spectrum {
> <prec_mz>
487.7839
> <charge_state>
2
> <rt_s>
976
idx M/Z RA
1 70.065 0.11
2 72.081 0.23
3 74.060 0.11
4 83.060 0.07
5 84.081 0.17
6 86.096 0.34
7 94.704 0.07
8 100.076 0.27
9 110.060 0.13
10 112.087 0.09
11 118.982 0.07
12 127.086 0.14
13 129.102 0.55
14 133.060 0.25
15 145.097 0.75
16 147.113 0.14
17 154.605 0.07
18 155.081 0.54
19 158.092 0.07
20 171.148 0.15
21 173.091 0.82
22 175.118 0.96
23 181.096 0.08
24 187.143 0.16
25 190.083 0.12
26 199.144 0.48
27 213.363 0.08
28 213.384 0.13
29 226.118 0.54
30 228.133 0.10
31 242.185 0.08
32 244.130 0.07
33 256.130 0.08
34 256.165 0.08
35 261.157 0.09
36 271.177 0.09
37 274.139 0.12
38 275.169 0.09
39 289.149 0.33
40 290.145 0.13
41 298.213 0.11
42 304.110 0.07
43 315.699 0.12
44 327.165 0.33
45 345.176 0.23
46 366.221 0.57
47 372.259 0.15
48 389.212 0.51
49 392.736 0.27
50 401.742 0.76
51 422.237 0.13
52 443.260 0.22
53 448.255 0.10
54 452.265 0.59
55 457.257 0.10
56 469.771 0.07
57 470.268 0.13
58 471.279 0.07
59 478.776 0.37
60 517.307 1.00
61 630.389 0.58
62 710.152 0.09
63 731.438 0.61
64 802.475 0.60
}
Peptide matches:
* ATATIKVDR, fairly high
* ATATLKVDR, very low
Leucine and isoleucine cannot be told apart here.
Monoisotopic mass: 973.5556 Da; Matched intensity: 71%; Cleavages seen: 8 of 8; Precursor neutral mass: 973.553 Da; Order not shown by the fragments: none
Peak assignments for the leading candidate: {"immonium V": 72.081, "immonium T": 74.060, "immonium K-NH3": 84.081, "immonium L/I": 86.096, "immonium R-NH3": 112.087, "a2": 145.097, "b2-H2O": 155.081, "y1-NH3": 158.092, "b2": 173.091, "y1": 175.118, "b3-H2O": 226.118, "int. IK": 242.185, "b3": 244.130, "int. TAT-H2O": 256.130, "int. TAT": 274.139, "y2": 290.145, "y5++": 315.699, "b4-H2O": 327.165, "b4": 345.176, "y6++": 366.221, "y3": 389.212, "y7-H2O++": 392.736, "y7++": 401.742, "y8-H2O++": 443.260, "y8++": 452.265, "precursor-H2O++": 478.776, "y4": 517.307, "y5": 630.389, "y6": 731.438, "y7": 802.475}

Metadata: The sample material stems from Maribacter sp. MAR_2009_72. Sample details: strain: MAR_2009_72 (DSM 29384); material: cells; medium: HaHa_100V with 0.3 g/L casamino acids; treatment: galactose; dose: 2 g/L; time: harvest at OD600 0.25. Digestion: trypsin. Instrument: Q Exactive HF; fragmentation: HCD.